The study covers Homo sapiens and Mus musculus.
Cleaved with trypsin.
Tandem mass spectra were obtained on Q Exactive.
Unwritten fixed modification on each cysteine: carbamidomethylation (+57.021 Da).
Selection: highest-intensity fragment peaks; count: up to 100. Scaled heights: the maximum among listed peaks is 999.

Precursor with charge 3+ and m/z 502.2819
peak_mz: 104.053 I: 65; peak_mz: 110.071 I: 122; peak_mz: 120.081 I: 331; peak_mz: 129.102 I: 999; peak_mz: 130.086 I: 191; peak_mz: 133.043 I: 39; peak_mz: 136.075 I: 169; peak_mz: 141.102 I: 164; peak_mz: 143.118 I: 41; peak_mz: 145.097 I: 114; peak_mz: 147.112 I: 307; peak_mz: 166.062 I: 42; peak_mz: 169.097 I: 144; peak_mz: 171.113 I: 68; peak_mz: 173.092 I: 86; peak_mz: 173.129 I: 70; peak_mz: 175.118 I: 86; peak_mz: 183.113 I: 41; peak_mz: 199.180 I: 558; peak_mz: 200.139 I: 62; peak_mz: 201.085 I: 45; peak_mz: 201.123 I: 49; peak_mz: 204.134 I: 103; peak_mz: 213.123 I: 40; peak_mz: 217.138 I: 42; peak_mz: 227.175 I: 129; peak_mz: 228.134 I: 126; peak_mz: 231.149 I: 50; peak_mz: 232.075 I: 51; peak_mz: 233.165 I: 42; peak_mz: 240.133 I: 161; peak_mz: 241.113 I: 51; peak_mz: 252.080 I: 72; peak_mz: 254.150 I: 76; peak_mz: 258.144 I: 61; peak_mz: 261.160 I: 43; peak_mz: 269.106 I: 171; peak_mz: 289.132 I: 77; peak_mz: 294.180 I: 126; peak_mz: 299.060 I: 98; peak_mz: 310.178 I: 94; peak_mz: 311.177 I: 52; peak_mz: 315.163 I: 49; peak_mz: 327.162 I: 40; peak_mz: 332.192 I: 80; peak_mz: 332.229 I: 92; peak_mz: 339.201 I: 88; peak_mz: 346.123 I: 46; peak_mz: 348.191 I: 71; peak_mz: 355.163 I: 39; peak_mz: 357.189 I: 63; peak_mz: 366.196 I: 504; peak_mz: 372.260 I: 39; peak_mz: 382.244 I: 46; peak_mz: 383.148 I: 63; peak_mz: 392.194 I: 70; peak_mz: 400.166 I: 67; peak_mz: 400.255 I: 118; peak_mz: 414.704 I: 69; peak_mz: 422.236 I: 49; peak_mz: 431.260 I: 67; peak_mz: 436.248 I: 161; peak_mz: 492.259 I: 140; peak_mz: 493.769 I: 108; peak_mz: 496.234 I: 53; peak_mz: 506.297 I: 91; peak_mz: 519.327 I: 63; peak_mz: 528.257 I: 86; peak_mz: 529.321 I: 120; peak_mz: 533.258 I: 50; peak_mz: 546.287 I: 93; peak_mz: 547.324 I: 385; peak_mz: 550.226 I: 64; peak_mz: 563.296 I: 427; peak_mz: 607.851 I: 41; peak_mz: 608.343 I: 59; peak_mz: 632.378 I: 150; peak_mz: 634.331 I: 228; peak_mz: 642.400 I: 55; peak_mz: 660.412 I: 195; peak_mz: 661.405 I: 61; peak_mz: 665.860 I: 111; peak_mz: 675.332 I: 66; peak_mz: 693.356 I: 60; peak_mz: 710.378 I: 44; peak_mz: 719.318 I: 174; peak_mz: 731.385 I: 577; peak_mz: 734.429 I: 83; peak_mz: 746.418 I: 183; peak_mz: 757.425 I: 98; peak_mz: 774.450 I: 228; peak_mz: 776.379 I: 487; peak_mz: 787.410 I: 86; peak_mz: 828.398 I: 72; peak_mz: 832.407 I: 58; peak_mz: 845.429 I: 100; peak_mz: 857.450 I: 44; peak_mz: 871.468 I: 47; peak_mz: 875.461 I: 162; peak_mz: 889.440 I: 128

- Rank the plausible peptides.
  KATVFLNPAACKGK
ID confidence: confident, 99%

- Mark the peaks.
  y1 147.112
y2 204.134
y3 332.229
y4 492.259
y5 563.296
y6 634.331
y7 731.385
y7(2+) 366.196
y8 845.429
b2 200.139
b4 400.255
b5 547.324
b6 660.412
b7 774.450
y1-H2O 129.102
y1-NH3 130.086
y8-NH3 828.398
y8-NH3(2+) 414.704
b2-NH3 183.113
b4-H2O 382.244
b6-H2O 642.400
b7-NH3 757.425
a4 372.260
a5 519.327
int(PAA) 240.133
int(TVF) 348.191
int(PAAC) 400.166
int(PAACK) 528.257
immonium F 120.081
immonium C(cam) 133.043
Probably co-isolated: KENPLQFK, 2+, precursor 502.28. Ions: b2 258.144, y2 294.180, y3 422.236, y5 632.378, b6 710.378, y6 746.418, b7 857.450, y7 875.461